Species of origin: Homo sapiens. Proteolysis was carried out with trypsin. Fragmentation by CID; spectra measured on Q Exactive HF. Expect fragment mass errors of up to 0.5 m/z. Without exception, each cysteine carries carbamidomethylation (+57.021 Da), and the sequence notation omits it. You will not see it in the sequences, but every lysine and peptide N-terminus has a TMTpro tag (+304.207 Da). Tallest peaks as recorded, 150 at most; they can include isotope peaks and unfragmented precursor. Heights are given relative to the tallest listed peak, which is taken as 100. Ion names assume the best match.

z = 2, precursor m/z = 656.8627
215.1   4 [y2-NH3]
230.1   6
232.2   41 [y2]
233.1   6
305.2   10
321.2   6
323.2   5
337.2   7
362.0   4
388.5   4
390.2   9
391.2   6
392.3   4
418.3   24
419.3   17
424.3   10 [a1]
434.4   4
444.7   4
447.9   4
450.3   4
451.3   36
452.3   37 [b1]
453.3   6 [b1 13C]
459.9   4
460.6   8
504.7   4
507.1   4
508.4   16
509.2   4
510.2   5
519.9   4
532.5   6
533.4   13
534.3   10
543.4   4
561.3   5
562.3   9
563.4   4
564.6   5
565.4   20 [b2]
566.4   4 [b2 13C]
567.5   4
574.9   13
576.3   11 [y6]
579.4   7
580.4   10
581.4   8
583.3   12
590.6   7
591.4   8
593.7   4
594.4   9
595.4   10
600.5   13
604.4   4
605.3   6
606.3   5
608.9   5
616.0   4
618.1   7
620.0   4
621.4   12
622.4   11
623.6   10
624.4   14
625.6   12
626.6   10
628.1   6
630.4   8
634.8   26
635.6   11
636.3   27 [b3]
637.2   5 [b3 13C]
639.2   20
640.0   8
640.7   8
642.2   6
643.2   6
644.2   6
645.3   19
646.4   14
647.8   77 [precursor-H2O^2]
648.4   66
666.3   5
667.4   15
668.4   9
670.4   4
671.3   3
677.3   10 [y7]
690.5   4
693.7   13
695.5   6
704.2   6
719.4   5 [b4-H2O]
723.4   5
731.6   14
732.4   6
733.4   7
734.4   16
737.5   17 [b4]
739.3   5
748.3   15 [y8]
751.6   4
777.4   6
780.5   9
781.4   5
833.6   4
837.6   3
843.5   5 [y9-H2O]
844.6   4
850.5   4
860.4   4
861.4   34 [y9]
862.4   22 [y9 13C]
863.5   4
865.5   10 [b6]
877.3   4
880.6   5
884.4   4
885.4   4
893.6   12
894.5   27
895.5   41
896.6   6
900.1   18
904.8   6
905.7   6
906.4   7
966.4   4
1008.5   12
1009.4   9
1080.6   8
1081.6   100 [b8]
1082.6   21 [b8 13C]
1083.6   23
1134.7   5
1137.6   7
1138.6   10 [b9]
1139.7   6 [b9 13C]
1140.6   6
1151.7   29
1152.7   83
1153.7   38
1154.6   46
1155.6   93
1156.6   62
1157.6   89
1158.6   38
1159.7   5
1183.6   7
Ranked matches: {"FLATGATDGR": "99%"}
Mods: only the fixed ones | Molecular formula: C51[13C]7H94N14[15N]2O18 | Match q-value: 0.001 | Species: Homo sapiens | Observed mass: 1311.711 Da